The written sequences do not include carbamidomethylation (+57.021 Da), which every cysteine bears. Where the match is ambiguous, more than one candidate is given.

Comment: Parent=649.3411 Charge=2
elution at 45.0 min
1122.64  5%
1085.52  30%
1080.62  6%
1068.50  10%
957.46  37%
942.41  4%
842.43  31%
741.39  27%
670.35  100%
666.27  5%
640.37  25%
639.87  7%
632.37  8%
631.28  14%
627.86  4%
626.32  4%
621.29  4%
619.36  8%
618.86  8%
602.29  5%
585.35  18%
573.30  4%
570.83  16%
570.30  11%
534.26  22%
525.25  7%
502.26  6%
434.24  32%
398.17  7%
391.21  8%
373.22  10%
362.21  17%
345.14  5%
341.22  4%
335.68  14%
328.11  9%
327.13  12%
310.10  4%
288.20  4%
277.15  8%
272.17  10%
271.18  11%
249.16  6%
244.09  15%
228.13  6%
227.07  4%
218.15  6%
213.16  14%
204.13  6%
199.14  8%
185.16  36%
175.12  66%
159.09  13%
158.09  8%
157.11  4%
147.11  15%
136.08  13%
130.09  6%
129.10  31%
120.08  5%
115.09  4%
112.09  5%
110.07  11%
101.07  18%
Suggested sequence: LVQDTAPAETPR
Est. probability: 99%
Modified residues: none
Calculated mass: 1296.6674 Da
Precursor error: +0.2 ppm
Backbone bonds with an ion: 10 of 11
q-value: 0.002
Protein: Heme oxygenase 1 (Hmox1, P14901)
Residues: 243-254
Specificity: one end was not made by the enzyme
Residues the ladder does not order: L1-V2
Peak assignments: immonium Q 101.07, immonium R-NH3 112.09, y1-H2O 157.11, y1-NH3 158.09, y1 175.12, a2 185.16, b2 213.16, int VQ 228.13, int QD 244.09, y2 272.17, int QDT-H2O 327.13, y6++ 335.68, b3 341.22, int QDT 345.14, y3 373.22, y4 502.26, y10-H2O++ 534.26, y5 573.30, y6 670.35, y7 741.39, y8 842.43, y9 957.46, y10-NH3 1068.50, y10 1085.52

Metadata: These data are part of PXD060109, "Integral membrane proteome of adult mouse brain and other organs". Derived from Mus musculus. Sample details: genotype: wild type; material: spleen; extract: integral membrane fraction (carbonate-extracted); time: adult. Digest: trypsin.